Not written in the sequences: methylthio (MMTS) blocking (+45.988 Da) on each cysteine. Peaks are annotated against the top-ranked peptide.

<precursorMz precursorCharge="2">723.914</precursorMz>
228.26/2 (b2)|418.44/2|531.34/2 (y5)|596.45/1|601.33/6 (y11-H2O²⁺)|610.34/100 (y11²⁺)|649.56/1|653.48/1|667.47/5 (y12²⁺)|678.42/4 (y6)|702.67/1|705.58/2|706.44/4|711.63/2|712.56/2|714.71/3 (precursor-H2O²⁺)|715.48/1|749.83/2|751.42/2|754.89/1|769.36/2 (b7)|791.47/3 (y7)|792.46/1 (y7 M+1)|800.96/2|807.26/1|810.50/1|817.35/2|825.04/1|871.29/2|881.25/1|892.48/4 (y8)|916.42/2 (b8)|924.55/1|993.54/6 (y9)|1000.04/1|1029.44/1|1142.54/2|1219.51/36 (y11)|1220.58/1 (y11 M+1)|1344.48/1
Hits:
1. INPETTLFIIASK (confidence 0.99)
Modified residues: none
Molecular formula: C67H111N15O20
Monoisotopic mass: 1445.8130 Da
Matched intensity: 81%
Bonds covered: 7 of 12
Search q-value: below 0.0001
Measured neutral mass: 1445.813 Da

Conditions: Sample species: Bemisia tabaci. The sample: material: whole adult insects; medium: cotton seedlings. Proteins were proteolysed with trypsin. Data acquired on LTQ Orbitrap Velos. The fragment scans are low resolution (about ±0.5 m/z).